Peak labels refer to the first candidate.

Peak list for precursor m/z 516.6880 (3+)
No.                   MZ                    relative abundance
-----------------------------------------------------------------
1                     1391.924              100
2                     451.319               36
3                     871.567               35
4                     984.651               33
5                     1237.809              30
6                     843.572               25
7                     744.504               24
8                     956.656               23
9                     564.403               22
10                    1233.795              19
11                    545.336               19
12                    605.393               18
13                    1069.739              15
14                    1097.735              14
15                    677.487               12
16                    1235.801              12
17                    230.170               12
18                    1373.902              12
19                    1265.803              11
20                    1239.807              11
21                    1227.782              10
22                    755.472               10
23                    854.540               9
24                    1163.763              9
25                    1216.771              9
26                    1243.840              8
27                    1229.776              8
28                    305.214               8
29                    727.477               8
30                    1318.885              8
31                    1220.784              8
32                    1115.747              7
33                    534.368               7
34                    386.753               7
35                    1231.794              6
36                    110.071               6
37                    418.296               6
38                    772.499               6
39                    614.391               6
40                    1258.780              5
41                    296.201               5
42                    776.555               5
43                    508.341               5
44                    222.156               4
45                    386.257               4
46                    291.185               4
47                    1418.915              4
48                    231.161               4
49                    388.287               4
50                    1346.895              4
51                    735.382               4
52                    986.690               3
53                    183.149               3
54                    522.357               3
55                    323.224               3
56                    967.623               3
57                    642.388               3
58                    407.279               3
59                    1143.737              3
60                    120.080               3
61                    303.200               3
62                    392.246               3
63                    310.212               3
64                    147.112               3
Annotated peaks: y1 = 451.319; y2 = 564.403; y3 = 677.487; y4 = 776.555; y6 = 986.690; b1 2+ = 231.161; b4 = 772.499; b4 2+ = 386.753; b5 = 871.567; b6 = 984.651; b7 = 1097.735; b2-NH3 = 545.336; b3-NH3 = 642.388; b4-NH3 = 755.472; b5-NH3 = 854.540; b6-NH3 = 967.623; a2 = 534.368; a4 = 744.504; a5 = 843.572; a6 = 956.656; a7 = 1069.739; int(PIV) = 310.212; intact tag = 305.214
Candidates:
- (+304.21)-RTPIVIIK(+304.21) 99%
Mods: a TMTpro tag on the N-terminus and a TMTpro tag on K8
Chemical formula: C60[13C]14H132N14[15N]4O16
Precursor error: +0.1 ppm
Cleavages seen: 6 of 7
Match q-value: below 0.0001
Taxon: Mus musculus
Precursor neutral mass: 1547.042 Da

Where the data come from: The sample under study is from Mus musculus. Recorded for this sample: material: chondrocytes; extract: total protein (unenriched); fraction: 09. The peptides result from digestion with trypsin. Measurements were performed with Orbitrap Fusion Lumos as the instrument.